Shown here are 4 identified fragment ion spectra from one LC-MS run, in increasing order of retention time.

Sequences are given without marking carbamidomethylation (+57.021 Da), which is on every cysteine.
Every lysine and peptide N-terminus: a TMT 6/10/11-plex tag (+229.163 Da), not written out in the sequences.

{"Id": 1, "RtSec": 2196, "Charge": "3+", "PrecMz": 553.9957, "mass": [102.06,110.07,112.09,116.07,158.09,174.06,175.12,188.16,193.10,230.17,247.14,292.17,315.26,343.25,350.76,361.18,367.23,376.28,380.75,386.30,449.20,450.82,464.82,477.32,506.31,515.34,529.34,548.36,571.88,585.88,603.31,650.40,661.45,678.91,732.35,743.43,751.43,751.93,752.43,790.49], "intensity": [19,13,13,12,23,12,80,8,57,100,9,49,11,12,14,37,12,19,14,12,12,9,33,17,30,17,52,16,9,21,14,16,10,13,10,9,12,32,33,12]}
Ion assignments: immonium E (102.06), immonium R-NH3 (112.09), y1-NH3 (158.09), y1 (175.12), tag ion (230.17), a1 (315.26), b1 (343.25), b2++ (350.76), y3 (361.18), b4++ (464.82), b5++ (529.34), b6++ (585.88), y5 (603.31), b7++ (650.40), b8++ (678.91), y6 (732.35), b9++ (743.43)
ID: LKVEELEGER, confident
Molecular formula: C67[13C]8H128N16[15N]2O23 | Cleavages seen: 8 of 9 | Neutral mass: 1658.965 Da

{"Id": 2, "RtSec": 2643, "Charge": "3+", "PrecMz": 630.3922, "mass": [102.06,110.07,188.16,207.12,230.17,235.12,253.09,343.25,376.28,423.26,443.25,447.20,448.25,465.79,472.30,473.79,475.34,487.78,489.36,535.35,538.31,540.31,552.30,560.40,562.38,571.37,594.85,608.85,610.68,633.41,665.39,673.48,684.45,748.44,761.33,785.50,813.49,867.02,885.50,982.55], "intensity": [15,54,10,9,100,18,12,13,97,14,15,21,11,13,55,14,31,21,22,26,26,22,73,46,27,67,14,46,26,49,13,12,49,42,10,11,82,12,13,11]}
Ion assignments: immonium E (102.06), tag ion (230.17), y1 (376.28), b3++ (423.26), b4++ (487.78), y2 (489.36), b5++ (552.30), y3 (560.40), b6++ (608.85), b7++ (665.39), y4 (673.48), b9-H2O++ (748.44)
ID: KEEEELIALK, confident
Molecular formula: C77[13C]12H152N15[15N]3O25 | Cleavages seen: 7 of 9 | Neutral mass: 1888.155 Da
Likely co-fragmented peptide: LEVLEPPHDASVK [z=3] - b2 (472.30), y2 (475.34), y3 (562.38), b3 (571.37), y4 (633.41), b4 (684.45), b5 (813.49), y6 (885.50), y7 (982.55)

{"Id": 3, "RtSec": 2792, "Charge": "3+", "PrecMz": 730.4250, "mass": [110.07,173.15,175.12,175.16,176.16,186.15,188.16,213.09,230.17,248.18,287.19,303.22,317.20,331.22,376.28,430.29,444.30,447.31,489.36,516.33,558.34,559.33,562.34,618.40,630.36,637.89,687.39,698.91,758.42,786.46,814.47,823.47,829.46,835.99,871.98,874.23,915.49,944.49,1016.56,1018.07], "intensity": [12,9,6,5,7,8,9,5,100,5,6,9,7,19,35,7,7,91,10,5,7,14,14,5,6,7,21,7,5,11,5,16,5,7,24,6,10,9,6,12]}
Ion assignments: tag ion (230.17), a1 (303.22), b1 (331.22), y1 (376.28), y2-NH3 (430.29), b2 (444.30), y2 (447.31), b3 (558.34), y3 (562.34), y9++ (637.89), b4 (687.39), b5 (786.46), b12++ (814.47), b13++ (871.98), b6 (915.49)
ID: TINEVETQILTRDAK, confident
Molecular formula: C89[13C]8H167N23[15N]2O31 | Cleavages seen: 9 of 14 | Neutral mass: 2188.253 Da

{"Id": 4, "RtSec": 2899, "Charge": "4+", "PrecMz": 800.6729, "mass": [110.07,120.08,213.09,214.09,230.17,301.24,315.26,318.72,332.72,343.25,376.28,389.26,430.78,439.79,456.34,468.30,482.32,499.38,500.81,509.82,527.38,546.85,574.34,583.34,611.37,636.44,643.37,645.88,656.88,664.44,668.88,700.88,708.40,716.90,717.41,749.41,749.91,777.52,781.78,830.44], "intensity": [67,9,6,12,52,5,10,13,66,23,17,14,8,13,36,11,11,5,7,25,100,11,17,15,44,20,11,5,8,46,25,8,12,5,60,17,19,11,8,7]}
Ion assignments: immonium H (110.07), immonium F (120.08), int. DP (213.09), tag ion (230.17), a1 (315.26), b4++ (332.72), b1 (343.25), y1 (376.28), b5++ (389.26), b6-H2O++ (430.78), b6++ (439.79), b2 (456.34), b7++ (468.30), a3 (499.38), b8-H2O++ (509.82), b3 (527.38), b9-H2O++ (574.34), b9++ (583.34), y6-CH4SO++ (611.37), a4 (636.44), y6++ (643.37), b10++ (656.88), b4 (664.44), y7-CH4SO++ (668.88), y7++ (700.88), y8-CH4SO++ (717.41), y8++ (749.41), y8++ 13C (749.91), b5 (777.52)
ID: ILAHLTGTEFM(+15.99)QDPDEEFM(+15.99)KK, confident
Molecular formula: C134[13C]12H230N29[15N]3O43S2 | Cleavages seen: 13 of 20 | Neutral mass: 3198.662 Da

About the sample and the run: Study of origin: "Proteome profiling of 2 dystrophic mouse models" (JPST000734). The sample derives from Mus musculus. Conditions of this sample: strain: C57BL/6 background; material: tibialis anterior muscle; health: mixed: healthy and Duchenne muscular dystrophy models; time: 16 weeks of age; multiplexed genotypes: wild type, mdx, mdx52 (3 mice each); fraction: IEF fraction 55. Proteins were cut into peptides with trypsin. MS/MS on Q Exactive, fragmentation by HCD.